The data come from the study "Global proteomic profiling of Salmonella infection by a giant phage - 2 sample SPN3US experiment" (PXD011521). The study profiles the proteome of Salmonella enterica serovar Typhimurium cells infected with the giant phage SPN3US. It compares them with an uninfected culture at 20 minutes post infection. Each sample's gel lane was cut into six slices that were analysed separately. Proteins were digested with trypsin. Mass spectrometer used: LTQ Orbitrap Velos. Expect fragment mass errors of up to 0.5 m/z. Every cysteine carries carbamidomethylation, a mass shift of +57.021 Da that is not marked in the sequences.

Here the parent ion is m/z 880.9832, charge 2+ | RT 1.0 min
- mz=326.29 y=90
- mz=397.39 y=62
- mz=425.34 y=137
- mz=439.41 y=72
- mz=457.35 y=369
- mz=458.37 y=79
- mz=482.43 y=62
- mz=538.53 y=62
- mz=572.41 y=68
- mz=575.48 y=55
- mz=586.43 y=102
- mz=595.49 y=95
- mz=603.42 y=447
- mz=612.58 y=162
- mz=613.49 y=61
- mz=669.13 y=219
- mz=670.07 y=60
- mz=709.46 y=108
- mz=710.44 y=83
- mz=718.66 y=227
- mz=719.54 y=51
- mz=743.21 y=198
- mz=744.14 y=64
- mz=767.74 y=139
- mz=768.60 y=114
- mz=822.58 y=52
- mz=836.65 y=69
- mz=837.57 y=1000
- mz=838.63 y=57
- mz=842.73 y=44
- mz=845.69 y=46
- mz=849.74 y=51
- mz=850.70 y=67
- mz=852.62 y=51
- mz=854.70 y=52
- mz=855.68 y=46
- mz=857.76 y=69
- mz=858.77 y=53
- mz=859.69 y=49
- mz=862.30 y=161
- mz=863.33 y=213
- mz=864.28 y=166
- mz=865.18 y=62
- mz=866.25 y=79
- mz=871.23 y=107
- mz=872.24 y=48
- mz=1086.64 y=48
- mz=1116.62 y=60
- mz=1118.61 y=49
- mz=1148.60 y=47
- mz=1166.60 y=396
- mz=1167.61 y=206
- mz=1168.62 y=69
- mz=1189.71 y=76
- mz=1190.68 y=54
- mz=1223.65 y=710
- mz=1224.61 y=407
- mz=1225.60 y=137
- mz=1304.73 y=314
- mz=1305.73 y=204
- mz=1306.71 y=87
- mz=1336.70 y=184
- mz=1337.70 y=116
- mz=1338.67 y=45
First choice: LLVVIGPCSIHDPAAAK (confident)
Modified residues: only the fixed ones | Intensity explained: 55% | Bonds covered: 9 of 16
Matched peaks:
mz,ion
326.29,b3
397.39,a4
425.34,b4
457.35,y5
458.37,y5 13C
538.53,b5
572.41,y6
595.49,b6
603.42,y12-H2O²⁺
612.58,y12²⁺
669.13,y13²⁺
709.46,y7
718.66,y14²⁺
822.58,y8
852.62,b8
1148.60,y11-H2O
1166.60,y11
1167.61,y11 13C
1189.71,b11
1190.68,b11 13C
1223.65,y12
1224.61,y12 13C
1304.73,b12
1305.73,b12 13C
1336.70,y13
1337.70,y13 13C